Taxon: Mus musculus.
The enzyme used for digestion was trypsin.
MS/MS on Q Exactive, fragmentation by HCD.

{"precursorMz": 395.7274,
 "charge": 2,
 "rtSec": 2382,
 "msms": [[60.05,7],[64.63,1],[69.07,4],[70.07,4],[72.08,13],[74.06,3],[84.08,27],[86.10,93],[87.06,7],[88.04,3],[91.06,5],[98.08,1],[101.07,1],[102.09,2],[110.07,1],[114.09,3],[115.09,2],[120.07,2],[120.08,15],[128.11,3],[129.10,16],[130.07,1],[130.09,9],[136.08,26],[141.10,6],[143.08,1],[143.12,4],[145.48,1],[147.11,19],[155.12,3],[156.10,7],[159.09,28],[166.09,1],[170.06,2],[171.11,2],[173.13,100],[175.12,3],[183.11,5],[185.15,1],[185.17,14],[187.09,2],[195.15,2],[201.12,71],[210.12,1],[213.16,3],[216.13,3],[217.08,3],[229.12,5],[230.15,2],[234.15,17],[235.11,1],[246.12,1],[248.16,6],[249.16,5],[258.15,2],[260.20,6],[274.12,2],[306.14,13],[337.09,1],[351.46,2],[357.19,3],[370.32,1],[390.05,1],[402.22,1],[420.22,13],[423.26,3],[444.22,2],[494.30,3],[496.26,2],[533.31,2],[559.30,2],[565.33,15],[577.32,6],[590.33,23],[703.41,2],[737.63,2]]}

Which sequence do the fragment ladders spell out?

Precursor at m/z 395.7274 and 2+, hence neutral mass 789.440 Da.

y series, reading in from the C-terminus, initial value water plus a proton (19.018):
y1 147.11: +128.09 = K
y2 234.15: +87.04 = S
y3 420.22: +186.07 = W
y4 533.31: +113.09 = L/I
y5 590.33: +57.02 = G
Step from the last y ion to MH+: 200.12 = a gap (could be L/I + S, or T + V, in either order)

b ladder, read from the N-terminal end, beginning with a proton (1.007):
b2 201.12: +200.11 = a gap (could be L/I + S, or T + V, in either order)
b3 258.15: +57.03 = G

These singly charged ions give only part of the sequence: <gap 200.11>GLWSK. Each L may be isoleucine.

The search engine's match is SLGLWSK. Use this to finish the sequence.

SL accounts for the 200.11 gap (calc. 200.116).
Total: 789.438 Da calculated, 789.440 Da from the precursor.

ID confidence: very high, 99%
Assigned peaks:
60.05: a1
84.08: immonium K-NH3
86.10: immonium L/I
129.10: y1-H2O
130.09: y1-NH3
143.12: int(LG-CO)
147.11: y1
159.09: immonium W
171.11: int(LG)
173.13: a2
183.11: b2-H2O
201.12: b2
216.13: y2-H2O
230.15: a3
234.15: y2
246.12: int(WS-CO)
258.15: b3
274.12: int(WS)
357.19: int(GLW)
402.22: y3-H2O
420.22: y3
444.22: int(GLWS)
533.31: y4
590.33: y5